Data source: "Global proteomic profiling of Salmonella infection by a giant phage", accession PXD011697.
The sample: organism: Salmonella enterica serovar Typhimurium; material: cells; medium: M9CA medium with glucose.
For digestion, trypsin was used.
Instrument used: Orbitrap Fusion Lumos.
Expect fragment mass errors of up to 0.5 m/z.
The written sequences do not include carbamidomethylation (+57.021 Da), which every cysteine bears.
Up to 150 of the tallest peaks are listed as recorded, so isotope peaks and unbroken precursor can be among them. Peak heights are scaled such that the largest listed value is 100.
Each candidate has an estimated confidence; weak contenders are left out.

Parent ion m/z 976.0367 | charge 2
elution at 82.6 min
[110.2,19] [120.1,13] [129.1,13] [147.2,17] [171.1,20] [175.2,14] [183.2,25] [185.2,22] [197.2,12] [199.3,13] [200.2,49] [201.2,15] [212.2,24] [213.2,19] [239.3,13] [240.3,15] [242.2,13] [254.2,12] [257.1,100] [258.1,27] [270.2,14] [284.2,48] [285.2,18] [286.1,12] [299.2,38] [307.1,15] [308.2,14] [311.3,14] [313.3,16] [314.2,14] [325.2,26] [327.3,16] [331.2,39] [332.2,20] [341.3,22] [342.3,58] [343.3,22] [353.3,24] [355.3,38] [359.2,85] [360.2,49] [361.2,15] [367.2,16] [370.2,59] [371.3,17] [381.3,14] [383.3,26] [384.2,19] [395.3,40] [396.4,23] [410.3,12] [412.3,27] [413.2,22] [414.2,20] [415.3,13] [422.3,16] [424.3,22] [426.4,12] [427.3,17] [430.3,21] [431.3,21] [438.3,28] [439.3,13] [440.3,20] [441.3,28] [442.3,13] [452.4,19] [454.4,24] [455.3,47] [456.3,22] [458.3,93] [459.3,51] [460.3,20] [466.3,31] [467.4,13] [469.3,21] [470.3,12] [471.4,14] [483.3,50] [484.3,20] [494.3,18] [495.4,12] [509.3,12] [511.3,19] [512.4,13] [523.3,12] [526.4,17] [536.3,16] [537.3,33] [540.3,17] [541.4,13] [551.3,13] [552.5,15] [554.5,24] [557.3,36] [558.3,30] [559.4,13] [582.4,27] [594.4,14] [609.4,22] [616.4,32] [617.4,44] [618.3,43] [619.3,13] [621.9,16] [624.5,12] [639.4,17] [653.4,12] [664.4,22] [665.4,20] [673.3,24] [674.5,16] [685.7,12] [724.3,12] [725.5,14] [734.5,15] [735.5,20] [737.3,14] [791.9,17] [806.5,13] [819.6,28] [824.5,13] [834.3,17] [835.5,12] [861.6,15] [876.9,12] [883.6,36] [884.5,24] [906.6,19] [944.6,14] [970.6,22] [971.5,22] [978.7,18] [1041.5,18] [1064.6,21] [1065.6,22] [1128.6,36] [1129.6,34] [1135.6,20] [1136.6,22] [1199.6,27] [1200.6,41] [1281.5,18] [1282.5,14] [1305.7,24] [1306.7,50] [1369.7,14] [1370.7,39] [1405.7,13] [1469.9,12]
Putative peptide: AQGLLVGLASASPLHM[Oxidation]LEK
Assignment confidence: firm
Alternatives: none found
Modified residues: oxidation on M16; Monoisotopic mass: 1950.0608 Da; Matched intensity: 22%; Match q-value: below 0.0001; Precursor neutral mass: 1950.059 Da; Residues whose order the peaks leave open: A1-Q2, P13-L14, M16-E18
Ions assigned:
| m/z | ion |
|---|---|
| 147.2 | y1 |
| 536.3 | y4 |
| 673.3 | y5 |
| 883.6 | y7 |
| 970.6 | y8 |
| 1041.5 | y9 |
| 1128.6 | y10 |
| 1199.6 | y11 |
| 1369.7 | y13 |
| 200.2 | b2 |
| 257.1 | b3 |
| 370.2 | b4 |
| 483.3 | b5 |
| 582.4 | b6 |
| 639.4 | b7 |
| 129.1 | y1-H2O |
| 183.2 | b2-NH3 |
| 353.3 | b4-NH3 |
| 466.3 | b5-NH3 |
| 734.5 | b8-H2O |
| 806.5 | b9-NH3 |
| 455.3 | a5 |
| 110.2 | immonium H |
| 371.3 | b4 isotope |
| 467.4 | b5-NH3 isotope |
| 484.3 | b5 isotope |
| 884.5 | y7 isotope |